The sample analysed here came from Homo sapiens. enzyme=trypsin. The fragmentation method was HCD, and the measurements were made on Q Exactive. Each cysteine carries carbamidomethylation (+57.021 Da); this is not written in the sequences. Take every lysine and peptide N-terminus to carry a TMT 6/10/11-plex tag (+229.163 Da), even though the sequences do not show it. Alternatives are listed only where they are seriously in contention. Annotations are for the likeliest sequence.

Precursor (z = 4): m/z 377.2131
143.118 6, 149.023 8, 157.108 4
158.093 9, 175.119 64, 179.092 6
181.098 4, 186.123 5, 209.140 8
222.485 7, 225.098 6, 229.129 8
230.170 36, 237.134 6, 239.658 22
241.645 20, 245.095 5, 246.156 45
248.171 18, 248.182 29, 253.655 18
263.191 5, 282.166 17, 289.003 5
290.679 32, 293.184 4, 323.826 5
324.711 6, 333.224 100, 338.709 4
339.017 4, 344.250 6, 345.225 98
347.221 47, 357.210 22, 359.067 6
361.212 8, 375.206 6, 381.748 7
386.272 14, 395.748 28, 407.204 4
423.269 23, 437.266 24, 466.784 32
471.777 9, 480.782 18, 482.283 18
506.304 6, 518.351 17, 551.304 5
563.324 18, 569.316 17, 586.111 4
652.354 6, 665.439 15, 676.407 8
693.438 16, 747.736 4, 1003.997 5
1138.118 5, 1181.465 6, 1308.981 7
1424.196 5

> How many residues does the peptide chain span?
It contains 11 residues.

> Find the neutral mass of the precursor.
Using (m/z − 1.00728) × 4, the mass is 1504.823 Da.

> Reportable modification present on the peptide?
Yes. The peptide carries the following: oxidation on M6.

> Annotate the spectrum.
175.12 (y1 +R); 246.16 (y2 +A); 345.23 (y3 +V); 482.28 (y4 +H); 241.65 (y4++); 569.32 (y5 +S); 407.20 (y7++ +PM(+15.99)); 386.27 (b1 +R); 290.68 (b3++ +HG); 693.44 (b4 +I); 347.22 (b4++); 395.75 (b5++ +P); 157.11 (y1-H2O); 158.09 (y1-NH3); 229.13 (y2-NH3); 551.30 (y5-H2O); 652.35 (y6-CH4SO); 375.21 (y7-CH4SO++); 506.30 (b2-NH3); 253.66 (b2-NH3++); 563.32 (b3-NH3); 282.17 (b3-NH3++); 676.41 (b4-NH3); 338.71 (b4-NH3++); 665.44 (a4); 361.21 (precursor-CH4SO++++); 209.14 (HV-CO internal); 225.10 (SH internal); 237.13 (HV internal); 245.10 (PM(+15.99) internal); 230.17 (cleaved tag)

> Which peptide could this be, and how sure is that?
RHGIPM(+15.99)SHVAR - secure, 99%

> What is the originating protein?
Low molecular weight phosphotyrosine protein phosphatase (ACP1, P24666), residues 66 to 76.

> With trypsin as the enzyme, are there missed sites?
The enzyme failed to cut after R1, giving a count of 1.

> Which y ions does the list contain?
y1, y2, y3, y4, y5 and y7.